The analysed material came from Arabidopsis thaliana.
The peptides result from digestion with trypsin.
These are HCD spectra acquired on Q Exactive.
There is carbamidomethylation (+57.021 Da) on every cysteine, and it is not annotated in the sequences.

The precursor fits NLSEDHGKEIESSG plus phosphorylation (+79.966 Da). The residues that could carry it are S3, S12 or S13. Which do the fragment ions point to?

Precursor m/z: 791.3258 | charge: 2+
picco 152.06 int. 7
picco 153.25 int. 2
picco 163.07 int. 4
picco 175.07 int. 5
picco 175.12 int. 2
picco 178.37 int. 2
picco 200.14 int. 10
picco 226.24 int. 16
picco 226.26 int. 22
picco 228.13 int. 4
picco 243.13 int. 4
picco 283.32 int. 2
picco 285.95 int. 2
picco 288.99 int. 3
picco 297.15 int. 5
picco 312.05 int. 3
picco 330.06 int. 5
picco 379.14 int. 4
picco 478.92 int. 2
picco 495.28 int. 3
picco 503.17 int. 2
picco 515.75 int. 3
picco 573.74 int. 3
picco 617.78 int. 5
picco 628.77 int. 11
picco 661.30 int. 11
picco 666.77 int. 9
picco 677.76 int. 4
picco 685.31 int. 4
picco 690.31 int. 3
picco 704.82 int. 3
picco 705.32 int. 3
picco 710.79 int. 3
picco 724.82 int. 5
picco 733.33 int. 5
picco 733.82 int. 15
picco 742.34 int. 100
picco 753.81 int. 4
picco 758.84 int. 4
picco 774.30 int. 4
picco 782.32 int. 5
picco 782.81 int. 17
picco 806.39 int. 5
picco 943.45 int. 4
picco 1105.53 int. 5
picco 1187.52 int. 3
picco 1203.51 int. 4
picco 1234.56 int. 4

Localization to S3 is in line with b11 2+ at 666.77, y8 at 806.39 and y9 at 943.45; localization to S12 is not. Localization to S3 is in line with b11 2+ at 666.77, y8 at 806.39 and y9 at 943.45; localization to S13 is not. The modification is on S3: NLS[Phospho]EDHGKEIESSG.

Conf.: almost certain, 99%
Fragment assignments:
163.07  y2
175.07  int SS
200.14  a2
228.13  b2
243.13  int EI
297.15  b3-H3PO4
379.14  y4
617.78  b11-H3PO4 2+
628.77  y12-H3PO4 2+
661.30  b12-H3PO4 2+
666.77  b11 2+
677.76  y12 2+
685.31  y13-H3PO4 2+
704.82  b13-H3PO4 2+
705.32  b13-H3PO4 2+ 13C
742.34  parent-H3PO4 2+
753.81  b13 2+
782.32  parent-H2O 2+
782.81  parent-NH3 2+
806.39  y8
943.45  y9
1105.53  b10-H3PO4
1187.52  y11
1203.51  b10
1234.56  b11-H3PO4